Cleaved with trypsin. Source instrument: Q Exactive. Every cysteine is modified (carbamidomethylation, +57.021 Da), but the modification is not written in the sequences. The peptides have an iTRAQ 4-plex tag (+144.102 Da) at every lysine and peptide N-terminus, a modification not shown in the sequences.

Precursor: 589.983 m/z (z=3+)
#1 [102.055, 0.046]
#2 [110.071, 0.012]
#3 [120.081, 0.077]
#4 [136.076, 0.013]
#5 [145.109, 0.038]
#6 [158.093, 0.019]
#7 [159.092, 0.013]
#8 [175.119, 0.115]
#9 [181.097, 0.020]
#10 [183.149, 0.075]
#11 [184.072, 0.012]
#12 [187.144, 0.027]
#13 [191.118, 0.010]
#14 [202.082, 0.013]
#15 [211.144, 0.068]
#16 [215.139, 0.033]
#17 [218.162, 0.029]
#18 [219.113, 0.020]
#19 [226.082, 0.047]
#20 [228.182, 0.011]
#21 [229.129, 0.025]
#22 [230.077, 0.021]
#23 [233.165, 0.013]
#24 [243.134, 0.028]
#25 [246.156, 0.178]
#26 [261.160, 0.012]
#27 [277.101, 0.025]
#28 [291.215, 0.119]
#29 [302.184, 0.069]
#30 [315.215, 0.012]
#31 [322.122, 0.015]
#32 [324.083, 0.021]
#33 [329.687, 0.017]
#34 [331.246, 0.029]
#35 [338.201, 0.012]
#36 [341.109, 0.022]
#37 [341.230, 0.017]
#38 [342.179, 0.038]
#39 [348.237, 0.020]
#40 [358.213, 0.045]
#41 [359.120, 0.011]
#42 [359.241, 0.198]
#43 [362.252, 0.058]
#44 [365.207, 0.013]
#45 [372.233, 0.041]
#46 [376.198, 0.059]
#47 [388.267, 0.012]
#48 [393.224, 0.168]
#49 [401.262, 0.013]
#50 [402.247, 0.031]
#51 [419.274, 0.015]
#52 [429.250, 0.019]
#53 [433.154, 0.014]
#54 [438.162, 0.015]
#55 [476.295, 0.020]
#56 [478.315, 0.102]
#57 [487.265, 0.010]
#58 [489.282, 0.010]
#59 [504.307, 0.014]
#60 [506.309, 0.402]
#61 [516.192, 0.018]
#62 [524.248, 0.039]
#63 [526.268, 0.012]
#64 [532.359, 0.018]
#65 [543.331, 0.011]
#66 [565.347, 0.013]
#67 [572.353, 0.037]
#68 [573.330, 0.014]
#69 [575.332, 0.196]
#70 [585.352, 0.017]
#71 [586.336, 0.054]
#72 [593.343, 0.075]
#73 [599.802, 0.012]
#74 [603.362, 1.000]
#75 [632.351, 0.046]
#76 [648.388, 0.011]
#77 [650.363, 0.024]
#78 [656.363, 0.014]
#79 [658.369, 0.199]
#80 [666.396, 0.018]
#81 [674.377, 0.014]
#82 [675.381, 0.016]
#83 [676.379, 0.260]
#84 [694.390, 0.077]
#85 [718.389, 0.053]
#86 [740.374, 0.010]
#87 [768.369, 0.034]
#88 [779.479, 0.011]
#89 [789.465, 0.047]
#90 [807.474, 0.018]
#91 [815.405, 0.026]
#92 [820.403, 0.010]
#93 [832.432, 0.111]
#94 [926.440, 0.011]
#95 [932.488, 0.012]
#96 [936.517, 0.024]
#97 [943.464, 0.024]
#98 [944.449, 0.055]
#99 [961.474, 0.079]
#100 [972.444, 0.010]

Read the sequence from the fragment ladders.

Given a precursor m/z of 589.983 and a charge of 3+, the neutral mass equals 1766.927 Da.

y ladder from the C-terminus, baseline water + proton = 19.018:
y1 175.119: +156.101 = R
y3 393.224: +218.105 = a gap that may be A + F (this step gives no order)
y5 603.362: +210.138 = a gap that may be L/I + P (this step gives no order)
y6 718.389: +115.027 = D
y7 832.432: +114.043 = N
y8 961.474: +129.042 = E
From the final y ion to the whole peptide (MH+): 806.46 = a gap, not read here

From the N-terminus, the b series, with one proton (1.007) as its origin:
b1 246.156: +245.149 = T with the terminal +144.10
b2 359.241: +113.085 = L/I
b3 506.309: +147.068 = F
b4 593.343: +87.034 = S
b5 694.390: +101.047 = T
b6 807.474: +113.084 = L/I
b7 936.517: +129.043 = E

That gives TLFSTLEND[gap 210.138][gap 218.105]R; these steps do not settle the rest. I and L are not distinguished.

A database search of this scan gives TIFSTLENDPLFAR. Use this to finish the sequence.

Gap 210.138 -> PL (210.137)
Gap 218.105 -> FA (218.106)
Peptide mass: 1766.932 Da (calculated).

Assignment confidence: 99%
Interpreted peaks:
mz,ion
603.362,y5
506.309,b3
676.379,b5-H2O
359.241,b2
575.332,b4-H2O
246.156,b1
393.224,y3
175.119,y1
832.432,y7
478.315,a3
961.474,y8
694.390,b5
120.081,imm F
183.149,internal-PL-CO
593.343,b4
302.184,y5++
211.144,internal-PL
376.198,y3-NH3
944.449,y8-NH3
586.336,y5-NH3
718.389,y6
789.465,b6-H2O
102.055,imm E
358.213,internal-PLF
145.109,intact tag
215.139,internal-TL
331.246,a2
218.162,a1
243.134,internal-LE
187.144,internal-TL-CO
815.405,y7-NH3
229.129,y2-NH3
936.517,b7
943.464,y8-H2O
341.109,internal-END-H2O
230.077,internal-ND
219.113,internal-FA
429.250,internal-PLFA
158.093,y1-NH3
666.396,a5
807.474,b6
341.230,b2-H2O
202.082,internal-ND-CO
565.347,a4
233.165,internal-IF-CO
261.160,internal-IF
359.120,internal-END
779.479,a6
191.118,internal-FA-CO
489.282,y4-NH3